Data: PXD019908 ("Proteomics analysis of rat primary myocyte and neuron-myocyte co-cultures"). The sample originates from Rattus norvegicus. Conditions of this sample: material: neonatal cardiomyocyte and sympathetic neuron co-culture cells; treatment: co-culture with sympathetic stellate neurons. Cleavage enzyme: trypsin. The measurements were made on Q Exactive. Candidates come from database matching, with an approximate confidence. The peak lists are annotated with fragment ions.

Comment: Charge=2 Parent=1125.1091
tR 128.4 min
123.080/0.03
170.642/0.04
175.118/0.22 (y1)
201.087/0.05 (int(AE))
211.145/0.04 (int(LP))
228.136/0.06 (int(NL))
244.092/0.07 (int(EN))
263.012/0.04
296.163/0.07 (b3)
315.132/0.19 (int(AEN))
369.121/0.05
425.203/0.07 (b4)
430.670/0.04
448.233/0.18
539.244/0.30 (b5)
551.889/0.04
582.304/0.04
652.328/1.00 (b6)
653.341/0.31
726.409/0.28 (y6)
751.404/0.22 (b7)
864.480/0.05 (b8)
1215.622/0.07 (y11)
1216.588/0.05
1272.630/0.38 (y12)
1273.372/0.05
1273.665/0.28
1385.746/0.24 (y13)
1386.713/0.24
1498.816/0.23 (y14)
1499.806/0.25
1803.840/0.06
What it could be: {"[-17.0265]-QLAENLVIIGGTSMLPGFLHR": "99%"}
Modified residues: cyclisation to pyroglutamate on the N-terminus | Monoisotopic mass: 2248.2038 Da | Matched intensity: 68% | Cleavages seen: 10 of 20 | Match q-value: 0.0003 | Protein: Actin related protein 10 (Actr10, A0A8I6A8R4) | Location: 360-380 | Organism: Rattus norvegicus | Neutral mass: 2248.204 Da | Residues whose order the peaks leave open: Q1-A3, G11-L15, P16-H20